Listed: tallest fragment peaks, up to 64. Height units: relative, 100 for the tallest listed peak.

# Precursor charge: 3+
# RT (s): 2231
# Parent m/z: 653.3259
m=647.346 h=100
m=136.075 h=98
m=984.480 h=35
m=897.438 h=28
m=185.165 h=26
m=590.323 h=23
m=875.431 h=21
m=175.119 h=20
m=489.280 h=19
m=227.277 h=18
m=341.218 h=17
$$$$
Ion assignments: 175.119 (y1+ +R), 489.280 (y5+), 590.323 (y6+ +T), 647.346 (y7+ +G), 897.438 (y9+ +SY), 984.480 (y10+ +S), 341.218 (b3+ +VLQ), 875.431 (b8+), 185.165 (a2+), 136.075 (Imm-Y)
Ranking:
1) VLQEAGYNVSSYGTGSAVR (90%)
Modifications: none
Formula: C84H132N24O30
Calculated mass: 1956.9541 Da
Error: +0.9 ppm
Share of listed intensity explained: 96%
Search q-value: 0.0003
Protein's organism: Saccharomyces cerevisiae
Neutral mass: 1956.956 Da
Residues whose order the peaks leave open: V1-Q3, E4-N8, S11-Y12, G15-V18

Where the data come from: Species: Saccharomyces cerevisiae. Recorded for this sample: strain: BY4741; material: cells; genotype: MAK3-protein A tagged; treatment: bait Mak3p (NatC); extract: IgG affinity purification of translating ribosomes (sel-TRAP). Cleavage enzyme: trypsin. The instrument was Q Exactive, and the fragmentation method was HCD.